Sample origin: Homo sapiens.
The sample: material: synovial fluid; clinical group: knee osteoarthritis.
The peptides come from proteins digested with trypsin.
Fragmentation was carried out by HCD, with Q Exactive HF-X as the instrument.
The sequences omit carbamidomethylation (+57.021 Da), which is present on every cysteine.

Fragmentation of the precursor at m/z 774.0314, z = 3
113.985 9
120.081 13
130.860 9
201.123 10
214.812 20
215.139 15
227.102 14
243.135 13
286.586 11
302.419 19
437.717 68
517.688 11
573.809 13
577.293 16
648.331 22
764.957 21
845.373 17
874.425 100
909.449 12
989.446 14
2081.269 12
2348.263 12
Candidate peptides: {"AYGNVGPDALIEMDPEASDLSR": "60%"}
Measured neutral mass: 2319.072 Da
Ion assignments: 201.123 [int. LS], 215.139 [int. IE-CO], 227.102 [int. PE], 243.135 [int. IE], 437.717 [y8^2], 577.293 [y5], 648.331 [y6], 845.373 [b9], 874.425 [y8], 989.446 [y9]